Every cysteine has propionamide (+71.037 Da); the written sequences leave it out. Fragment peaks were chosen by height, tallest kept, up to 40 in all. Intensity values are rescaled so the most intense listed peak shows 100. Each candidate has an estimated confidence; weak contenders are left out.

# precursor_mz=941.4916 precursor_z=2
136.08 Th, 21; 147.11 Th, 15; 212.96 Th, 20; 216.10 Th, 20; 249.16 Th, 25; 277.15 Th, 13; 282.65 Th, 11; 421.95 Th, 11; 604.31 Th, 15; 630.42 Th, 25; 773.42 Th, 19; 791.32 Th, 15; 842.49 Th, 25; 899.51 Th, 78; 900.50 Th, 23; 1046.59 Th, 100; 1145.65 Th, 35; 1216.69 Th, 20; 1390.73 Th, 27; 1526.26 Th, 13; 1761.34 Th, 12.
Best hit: LYNTCAVFGPDGTLLVK (99%)
PTMs: only the fixed ones
Molecular formula: C86H136N20O25S
Theoretical neutral mass: 1880.9706 Da
Share of listed intensity explained: 74%
Cleavages seen: 9 of 16
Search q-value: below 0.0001
From protein: Omega-amidase NIT2 (NIT2, Q2T9R6)
Protein's organism: Bos taurus
Precursor neutral mass: 1880.969 Da
Residues the ladder does not order: L1-Y2, N3-T4, P10-D11, G12-V16
Assignments:
136.08: imm. Y
147.11: y1
216.10: internal NT
249.16: a2
277.15: b2
630.42: y6
842.49: y8
899.51: y9
1046.59: y10
1145.65: y11
1216.69: y12
1390.73: y13

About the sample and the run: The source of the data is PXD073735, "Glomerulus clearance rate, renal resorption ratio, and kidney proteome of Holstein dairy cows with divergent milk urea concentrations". organism=Bos taurus. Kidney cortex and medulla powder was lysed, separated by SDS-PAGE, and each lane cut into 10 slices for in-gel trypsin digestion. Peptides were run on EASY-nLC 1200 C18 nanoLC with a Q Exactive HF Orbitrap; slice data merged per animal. The sample: strain: German Holstein; material: kidney cortex and medulla; medium: total mixed ration, 15% crude protein. Protein cleavage by trypsin. These spectra were measured on Q Exactive HF.